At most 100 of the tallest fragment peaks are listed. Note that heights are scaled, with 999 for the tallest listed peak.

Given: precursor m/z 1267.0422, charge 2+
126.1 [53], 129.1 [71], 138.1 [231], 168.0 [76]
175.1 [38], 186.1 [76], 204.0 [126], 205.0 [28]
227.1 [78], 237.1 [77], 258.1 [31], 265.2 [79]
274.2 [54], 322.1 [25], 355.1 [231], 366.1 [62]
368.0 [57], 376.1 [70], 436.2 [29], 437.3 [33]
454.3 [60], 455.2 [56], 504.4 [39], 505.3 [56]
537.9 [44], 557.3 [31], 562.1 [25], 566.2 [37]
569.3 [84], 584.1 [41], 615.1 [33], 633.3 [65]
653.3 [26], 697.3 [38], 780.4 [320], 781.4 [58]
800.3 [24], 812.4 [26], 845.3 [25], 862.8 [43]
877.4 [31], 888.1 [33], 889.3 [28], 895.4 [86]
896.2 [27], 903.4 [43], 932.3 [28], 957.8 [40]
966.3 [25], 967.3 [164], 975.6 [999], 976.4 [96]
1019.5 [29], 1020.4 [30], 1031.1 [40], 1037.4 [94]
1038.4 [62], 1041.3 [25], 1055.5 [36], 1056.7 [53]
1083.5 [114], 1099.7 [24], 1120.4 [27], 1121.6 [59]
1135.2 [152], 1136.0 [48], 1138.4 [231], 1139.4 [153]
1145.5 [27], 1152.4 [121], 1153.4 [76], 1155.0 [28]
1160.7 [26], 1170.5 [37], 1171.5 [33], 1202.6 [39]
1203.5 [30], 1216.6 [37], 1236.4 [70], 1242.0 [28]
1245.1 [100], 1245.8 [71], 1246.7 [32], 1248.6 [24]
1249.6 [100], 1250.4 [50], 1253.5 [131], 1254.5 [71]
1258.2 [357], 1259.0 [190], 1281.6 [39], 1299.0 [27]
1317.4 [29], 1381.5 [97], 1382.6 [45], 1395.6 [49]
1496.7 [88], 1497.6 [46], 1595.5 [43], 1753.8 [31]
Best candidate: TYCSEPEKVDKDNEDFQESNR
Chance of being right: 99%
Alternative assignments: none close
Modifications: none
Theoretical neutral mass: 2532.0711 Da
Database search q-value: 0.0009
Protein's organism: Homo sapiens
Observed mass: 2532.070 Da
Residues whose order the peaks leave open: S4-E5, P6-V9, N13-E14, S19-N20
Fragment ions: y1 = 175.1, a2 = 237.1, b2 = 265.2, b3 = 368.0, y3 = 376.1, b4-H2O = 437.3, y4 = 505.3, b5-H2O = 566.2, b5 = 584.1, y5 = 633.3, a6 = 653.3, y6 = 780.4, y6 iso1 = 781.4, y7 = 895.4, y7 iso1 = 896.2, y16^2 = 975.6, b9-H2O = 1019.5, b9-NH3 = 1020.4, b9 = 1037.4, b9 iso1 = 1038.4, y18^2 = 1083.5, y9-H2O = 1120.4, y19^2 = 1135.2, y9 = 1138.4, y9 iso1 = 1139.4, b10 = 1152.4, b10 iso1 = 1153.4, y20^2 = 1216.6, y10-NH3 = 1236.4, y10 = 1253.5, y10 iso1 = 1254.5, precursor-H2O^2 = 1258.2, y11 = 1381.5, y11 iso1 = 1382.6, b12 = 1395.6, y12 = 1496.7, y12 iso1 = 1497.6, b15 = 1753.8

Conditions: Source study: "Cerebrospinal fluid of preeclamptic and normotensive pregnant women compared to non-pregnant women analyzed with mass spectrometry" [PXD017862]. This one is from Homo sapiens. Recorded for this sample: material: cerebrospinal fluid; clinical group: non-pregnant. Protease used: trypsin. Precursors were fragmented using HCD; instrument: Orbitrap Fusion Lumos. Fragment tolerance: 0.5 m/z.